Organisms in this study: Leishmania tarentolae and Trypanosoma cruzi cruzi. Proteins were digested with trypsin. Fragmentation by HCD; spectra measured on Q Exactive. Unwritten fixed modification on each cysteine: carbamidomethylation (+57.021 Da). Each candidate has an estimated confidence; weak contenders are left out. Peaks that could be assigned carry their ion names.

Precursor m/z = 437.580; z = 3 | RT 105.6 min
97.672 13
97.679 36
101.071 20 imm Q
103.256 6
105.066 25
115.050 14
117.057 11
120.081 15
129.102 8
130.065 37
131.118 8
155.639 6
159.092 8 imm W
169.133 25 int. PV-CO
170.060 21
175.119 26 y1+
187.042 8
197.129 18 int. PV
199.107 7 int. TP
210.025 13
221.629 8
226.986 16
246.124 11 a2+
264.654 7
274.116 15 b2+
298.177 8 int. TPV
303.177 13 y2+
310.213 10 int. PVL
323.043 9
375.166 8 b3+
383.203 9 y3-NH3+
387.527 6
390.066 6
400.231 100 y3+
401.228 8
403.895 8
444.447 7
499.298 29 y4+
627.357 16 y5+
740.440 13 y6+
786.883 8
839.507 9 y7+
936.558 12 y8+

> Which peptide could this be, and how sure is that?
SWTPVLQVPQR
Est. probability: 0.99

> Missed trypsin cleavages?
Missed sites: 0.

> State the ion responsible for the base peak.
m/z 400.231 is due to y3+, that is, the last 3 residues (PQR), charge 1+.